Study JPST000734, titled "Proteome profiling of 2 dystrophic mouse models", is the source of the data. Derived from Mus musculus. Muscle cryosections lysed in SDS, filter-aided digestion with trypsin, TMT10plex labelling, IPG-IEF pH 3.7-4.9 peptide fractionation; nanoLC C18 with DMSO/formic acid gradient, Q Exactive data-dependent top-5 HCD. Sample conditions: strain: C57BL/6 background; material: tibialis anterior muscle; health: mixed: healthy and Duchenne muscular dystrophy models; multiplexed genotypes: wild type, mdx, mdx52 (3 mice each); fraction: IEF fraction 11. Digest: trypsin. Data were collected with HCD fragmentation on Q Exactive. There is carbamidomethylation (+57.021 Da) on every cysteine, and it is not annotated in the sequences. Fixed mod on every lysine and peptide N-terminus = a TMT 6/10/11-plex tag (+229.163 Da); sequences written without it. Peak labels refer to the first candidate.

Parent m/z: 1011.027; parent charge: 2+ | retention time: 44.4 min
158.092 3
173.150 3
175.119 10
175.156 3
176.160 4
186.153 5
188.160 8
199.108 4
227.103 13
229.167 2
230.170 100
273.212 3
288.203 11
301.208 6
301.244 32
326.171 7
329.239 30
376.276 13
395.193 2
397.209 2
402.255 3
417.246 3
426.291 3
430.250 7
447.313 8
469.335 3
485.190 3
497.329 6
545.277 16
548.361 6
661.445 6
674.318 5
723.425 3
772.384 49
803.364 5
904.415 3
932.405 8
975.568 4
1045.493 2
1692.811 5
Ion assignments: {"376.276": "y1", "447.313": "y2", "548.361": "y3", "661.445": "y4", "975.568": "y7", "301.208": "b1", "430.250": "b2", "545.277": "b3", "674.318": "b4", "803.364": "b5", "932.405": "b6", "1045.493": "b7", "273.212": "a1", "402.255": "a2", "904.415": "a6", "230.170": "whole tag"}
Suggested sequence: AEDEEEINAELTAK picked at isotope +1
Est. probability: 90%
Chemical formula: C80[13C]8H144N18[15N]2O33
Calculated mass: 2019.0414 Da
Intensity explained: 47%
Bond coverage: 11 of 13
Observed mass: 2020.039 Da (M+1 peak)
Order not fixed by the main ion series: N8-E10